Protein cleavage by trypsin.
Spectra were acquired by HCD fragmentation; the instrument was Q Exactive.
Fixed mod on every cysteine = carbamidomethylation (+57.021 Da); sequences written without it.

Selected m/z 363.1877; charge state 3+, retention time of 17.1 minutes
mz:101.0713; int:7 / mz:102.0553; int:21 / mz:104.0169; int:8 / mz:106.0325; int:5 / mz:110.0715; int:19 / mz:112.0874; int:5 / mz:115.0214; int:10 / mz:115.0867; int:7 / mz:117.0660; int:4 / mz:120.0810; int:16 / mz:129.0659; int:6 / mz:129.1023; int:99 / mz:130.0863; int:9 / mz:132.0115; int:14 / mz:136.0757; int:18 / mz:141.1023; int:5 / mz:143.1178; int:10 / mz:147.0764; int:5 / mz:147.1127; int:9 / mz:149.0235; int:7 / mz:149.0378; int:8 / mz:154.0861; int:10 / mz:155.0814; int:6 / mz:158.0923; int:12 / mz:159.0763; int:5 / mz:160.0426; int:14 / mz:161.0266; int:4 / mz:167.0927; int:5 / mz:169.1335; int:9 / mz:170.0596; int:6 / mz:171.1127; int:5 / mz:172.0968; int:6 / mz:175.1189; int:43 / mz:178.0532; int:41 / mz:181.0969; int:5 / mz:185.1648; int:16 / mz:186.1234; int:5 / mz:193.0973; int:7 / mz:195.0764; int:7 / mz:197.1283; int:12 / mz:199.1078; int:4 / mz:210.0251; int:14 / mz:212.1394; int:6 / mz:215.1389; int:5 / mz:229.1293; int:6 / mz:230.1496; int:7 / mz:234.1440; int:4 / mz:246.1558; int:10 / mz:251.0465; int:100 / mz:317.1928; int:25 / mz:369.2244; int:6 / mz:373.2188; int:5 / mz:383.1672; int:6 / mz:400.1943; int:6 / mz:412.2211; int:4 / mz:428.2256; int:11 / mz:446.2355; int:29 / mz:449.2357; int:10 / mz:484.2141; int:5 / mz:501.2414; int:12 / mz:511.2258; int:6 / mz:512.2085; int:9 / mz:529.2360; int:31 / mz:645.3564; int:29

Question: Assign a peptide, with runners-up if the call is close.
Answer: QRDEIEAAR (99%)

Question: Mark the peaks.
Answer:
- 101.0713: a1
- 102.0553: imm E
- 112.0874: imm R-17
- 158.0923: y1-17
- 175.1189: y1
- 229.1293: y2-17
- 246.1558: y2
- 317.1928: y3
- 383.1672: b3-17
- 400.1943: b3
- 428.2256: y4-18
- 446.2355: y4
- 501.2414: a4
- 511.2258: b4-18
- 512.2085: b4-17
- 529.2360: b4